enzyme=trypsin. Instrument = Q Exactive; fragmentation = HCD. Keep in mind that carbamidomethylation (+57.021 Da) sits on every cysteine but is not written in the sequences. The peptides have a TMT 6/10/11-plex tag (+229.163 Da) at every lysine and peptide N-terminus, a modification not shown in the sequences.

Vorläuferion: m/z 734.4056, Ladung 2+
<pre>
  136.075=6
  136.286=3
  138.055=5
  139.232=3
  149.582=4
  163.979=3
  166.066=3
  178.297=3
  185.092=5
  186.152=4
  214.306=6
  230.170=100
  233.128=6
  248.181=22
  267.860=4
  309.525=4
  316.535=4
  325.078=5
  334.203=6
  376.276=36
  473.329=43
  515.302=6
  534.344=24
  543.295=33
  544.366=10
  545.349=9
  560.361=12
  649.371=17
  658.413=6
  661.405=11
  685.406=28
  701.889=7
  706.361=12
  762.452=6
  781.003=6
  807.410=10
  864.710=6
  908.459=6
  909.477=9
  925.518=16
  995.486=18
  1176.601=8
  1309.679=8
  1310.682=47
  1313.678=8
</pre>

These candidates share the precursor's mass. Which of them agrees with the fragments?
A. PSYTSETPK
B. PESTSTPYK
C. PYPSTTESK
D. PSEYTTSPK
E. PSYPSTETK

D, sequence PSEYTTSPK.

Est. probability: 0.99
Marked peaks: 136.075 [imm(Y)]; 230.170 [cleaved tag]; 376.276 [y1]; 473.329 [y2]; 515.302 [a3]; 543.295 [b3]; 560.361 [y3]; 661.405 [y4]; 706.361 [b4]; 762.452 [y5]; 807.410 [b5]; 908.459 [b6]; 925.518 [y6]; 995.486 [b7]